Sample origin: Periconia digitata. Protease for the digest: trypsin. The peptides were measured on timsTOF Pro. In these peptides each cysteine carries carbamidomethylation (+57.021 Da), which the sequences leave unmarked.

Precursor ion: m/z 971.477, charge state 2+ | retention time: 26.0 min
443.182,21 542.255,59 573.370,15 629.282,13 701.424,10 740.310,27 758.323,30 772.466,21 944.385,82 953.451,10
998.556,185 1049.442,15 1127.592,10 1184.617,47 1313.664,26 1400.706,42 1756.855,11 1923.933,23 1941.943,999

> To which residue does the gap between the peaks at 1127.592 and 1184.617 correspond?
The distance between the peaks is 57.025, which fits the residue mass of glycine (G), 57.021.

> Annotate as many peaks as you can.
443.182 [b5] | 542.255 [b6] | 573.370 [y5] | 629.282 [b7] | 701.424 [y6] | 740.310 [b8-H2O] | 758.323 [b8] | 772.466 [y7] | 944.385 [b10] | 998.556 [y9] | 1127.592 [y10] | 1184.617 [y11] | 1313.664 [y12] | 1400.706 [y13] | 1756.855 [y17] | 1941.943 [precursor]

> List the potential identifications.
NAAADVSEGEPEAQTLAIR (secure)

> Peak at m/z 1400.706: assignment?
The ion y13 accounts for m/z 1400.706: the last 13 residues (SEGEPEAQTLAIR), charge 1+.

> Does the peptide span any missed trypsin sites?
No.

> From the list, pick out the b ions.
b5, b6, b7, b8 and b10.

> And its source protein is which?
RanBD1 domain-containing protein (PDIGIT_LOCUS5797, A0A9W4XTZ3), residues 207 to 225.